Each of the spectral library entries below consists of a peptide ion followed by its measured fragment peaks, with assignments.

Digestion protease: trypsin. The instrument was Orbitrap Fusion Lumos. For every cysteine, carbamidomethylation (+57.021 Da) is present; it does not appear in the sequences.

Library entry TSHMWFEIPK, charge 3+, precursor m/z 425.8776
102.05	6	imm. E
104.05	5	imm. M
110.07	13	imm. H
116.07	3	?
120.08	42	imm. F
129.10	14	y1-H2O
130.06	12	?
130.09	5	y1-NH3
132.08	4	?
147.11	16	y1
158.10	3	?
159.09	23	imm. W
161.09	2	a2
170.06	3	?
183.15	7	IP-CO internal
187.09	5	?
197.10	2	SH-CO internal
197.13	3	?
208.07	3	?
209.13	2	?
211.14	4	IP internal
215.14	2	?
225.10	17	SH internal
226.15	17	y2-H2O
227.14	2	y2-NH3
232.11	7	?
244.11	6	?
244.17	100	y2
249.12	3	FE-CO internal
269.11	6	HM internal
277.12	9	FE internal
286.03	3	?
290.13	6	?
295.10	2	?
309.14	2	?
318.13	4	MW internal
326.14	29	b3
328.20	2	?
334.15	2	WF internal
356.14	11	SHM internal
357.25	13	y3
373.16	3	?
382.17	2	?
428.19	2	?
429.19	5	a4
439.17	5	b4-H2O
457.18	17	b4
463.20	4	WFE internal
468.28	9	y4-H2O
486.29	11	y4
514.22	4	?
542.22	6	SHMW internal
594.24	2	MWFE internal
597.26	4	?
600.38	3	?
615.27	21	a5
625.25	4	b5-H2O
633.36	9	y5
643.26	12	b5
689.28	3	?
713.46	3	?
790.33	5	b6
818.32	3	?
950.48	3	y7
How sure: 0.99